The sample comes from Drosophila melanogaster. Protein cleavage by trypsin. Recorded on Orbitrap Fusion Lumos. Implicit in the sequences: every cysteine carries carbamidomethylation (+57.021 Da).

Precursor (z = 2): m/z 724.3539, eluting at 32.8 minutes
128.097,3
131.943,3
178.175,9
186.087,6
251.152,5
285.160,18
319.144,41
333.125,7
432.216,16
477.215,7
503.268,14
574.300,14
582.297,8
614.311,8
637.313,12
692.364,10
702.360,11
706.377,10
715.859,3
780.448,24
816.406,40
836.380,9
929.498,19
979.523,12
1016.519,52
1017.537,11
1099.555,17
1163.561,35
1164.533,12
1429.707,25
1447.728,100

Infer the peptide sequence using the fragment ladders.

Precursor m/z 724.3539 at 2+ works out to 1446.693 Da neutral mass.

y ladder (C-terminus first), start = water + proton (19.018):
y2 319.144: +300.126 = maybe H + Y, or N + W; order not shown
y3 432.216: +113.072 = L/I
y4 503.268: +71.052 = A
y5 574.300: +71.032 = A
y6 702.360: +128.060 = Q
y7 816.406: +114.046 = N
y8 929.498: +113.092 = L/I
y9 1016.519: +87.021 = S
y10 1163.561: +147.042 = M(+15.99)
From the end of the y ladder to the whole peptide (MH+): 284.14 = maybe F + H; order not shown

Sequence with mass gaps: {284.14}M(ox)SLNQAAL{300.126}. Leu and Ile weigh the same, so both are written L.

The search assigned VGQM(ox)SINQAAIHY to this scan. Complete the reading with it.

284.14: VGQ, 284.148 by calculation
300.126: HY, 300.122 by calculation
Peptide mass: 1446.693 Da (calculated).

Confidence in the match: near certain, 99%
What each peak is: 319.144: y2, 432.216: y3, 503.268: y4, 574.300: y5, 702.360: y6, 816.406: y7, 929.498: y8, 1016.519: y9, 1163.561: y10, 285.160: b3, 1099.555: y10-CH4SO, 637.313: y11-H2O²⁺, 614.311: b6-H2O, 692.364: prec-CH4SO²⁺, 715.859: prec-NH3²⁺, 186.087: GQ internal, 251.152: IH internal, 333.125: GQM(ox) internal